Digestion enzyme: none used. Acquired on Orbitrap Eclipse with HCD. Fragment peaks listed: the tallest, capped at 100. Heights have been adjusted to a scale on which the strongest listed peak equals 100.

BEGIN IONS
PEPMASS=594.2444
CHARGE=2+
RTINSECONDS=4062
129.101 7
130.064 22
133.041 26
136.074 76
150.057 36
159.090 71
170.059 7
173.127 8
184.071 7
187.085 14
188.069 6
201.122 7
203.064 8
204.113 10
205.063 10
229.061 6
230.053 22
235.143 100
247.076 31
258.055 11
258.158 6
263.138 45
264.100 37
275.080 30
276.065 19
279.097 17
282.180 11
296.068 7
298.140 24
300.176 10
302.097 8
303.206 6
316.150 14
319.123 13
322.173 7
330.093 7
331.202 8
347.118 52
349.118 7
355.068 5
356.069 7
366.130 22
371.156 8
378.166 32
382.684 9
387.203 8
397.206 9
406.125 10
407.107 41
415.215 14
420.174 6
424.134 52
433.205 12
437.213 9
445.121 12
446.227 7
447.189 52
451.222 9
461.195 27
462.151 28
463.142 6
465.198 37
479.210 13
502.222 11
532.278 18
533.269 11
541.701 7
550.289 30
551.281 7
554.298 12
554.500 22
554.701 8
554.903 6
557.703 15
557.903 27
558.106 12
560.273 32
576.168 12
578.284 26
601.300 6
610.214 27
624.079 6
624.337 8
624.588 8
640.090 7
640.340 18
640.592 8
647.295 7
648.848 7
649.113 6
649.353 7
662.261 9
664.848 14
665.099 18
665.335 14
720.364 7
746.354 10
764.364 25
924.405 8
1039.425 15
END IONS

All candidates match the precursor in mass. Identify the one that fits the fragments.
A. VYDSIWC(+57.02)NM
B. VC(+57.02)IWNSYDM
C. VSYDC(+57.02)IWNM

Pick A, VYDSIWC(+57.02)NM.

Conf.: 0.99
Identified fragments: 235.143 is a2 | 136.074 is immonium Y | 159.090 is immonium W | 424.134 is y3 | 347.118 is internal WC(+57.02) | 447.189 is b4-H2O | 263.138 is b2 | 407.107 is y3-NH3 | 264.100 is y2 | 465.198 is b4 | 150.057 is y1 | 560.273 is b5-H2O | 378.166 is b3 | 247.076 is y2-NH3 | 550.289 is a5 | 275.080 is internal C(+57.02)N | 610.214 is y4 | 578.284 is b5 | 764.364 is b6 | 298.140 is internal DSI-H2O | 366.130 is internal YDS | 279.097 is internal YD | 316.150 is internal DSI | 319.123 is internal WC(+57.02)-CO | 746.354 is b6-H2O | 406.125 is y3-H2O | 387.203 is internal SIW | 924.405 is b7 | 173.127 is internal SI-CO | 201.122 is internal SI